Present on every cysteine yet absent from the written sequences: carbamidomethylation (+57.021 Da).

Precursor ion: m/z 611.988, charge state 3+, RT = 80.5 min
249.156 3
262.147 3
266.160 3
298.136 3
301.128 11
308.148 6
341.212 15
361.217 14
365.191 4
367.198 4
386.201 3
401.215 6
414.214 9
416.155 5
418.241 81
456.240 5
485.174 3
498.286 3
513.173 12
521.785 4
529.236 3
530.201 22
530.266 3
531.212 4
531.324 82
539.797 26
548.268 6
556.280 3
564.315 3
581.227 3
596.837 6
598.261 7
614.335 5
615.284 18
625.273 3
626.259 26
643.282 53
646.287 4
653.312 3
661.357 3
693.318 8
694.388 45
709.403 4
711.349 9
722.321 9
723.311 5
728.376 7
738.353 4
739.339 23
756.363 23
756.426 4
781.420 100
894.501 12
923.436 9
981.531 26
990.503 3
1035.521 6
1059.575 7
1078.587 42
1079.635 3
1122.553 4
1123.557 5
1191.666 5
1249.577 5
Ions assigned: {"y2": 262.147, "int. NW": 301.128, "y3": 361.217, "y4-NH3": 401.215, "int. WNI": 414.214, "b3": 416.155, "y4": 418.241, "b4-NH3": 513.173, "b4": 530.201, "y5": 531.324, "y10(2+)": 539.797, "int. PSLSY": 548.268, "a5": 615.284, "b5-H2O": 625.273, "b5-NH3": 626.259, "b5": 643.282, "int. PSLSYI": 661.357, "y6": 694.388, "a6": 728.376, "b6-H2O": 738.353, "b6-NH3": 739.339, "b6": 756.363, "y7": 781.420, "y8": 894.501, "b8-NH3": 923.436, "y9": 981.531, "b9-H2O": 1035.521, "y10": 1078.587, "b10-H2O": 1122.553, "b10-H2O isotope": 1123.557, "y11": 1191.666}
Peptide: DNWNILPSLSYIGVSR
How sure: very high, 99%
Other possibilities: none
Modified residues: none
Calculated mass: 1832.9421 Da
Cleavages seen: 12 of 15
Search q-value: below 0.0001
Observed mass: 1832.942 Da

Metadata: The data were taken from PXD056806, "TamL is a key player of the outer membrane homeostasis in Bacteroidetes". The sample analysed here came from Flavobacterium johnsoniae. Sample conditions: medium: CYE medium. Protease for the digest: trypsin. Which instrument? timsTOF Pro.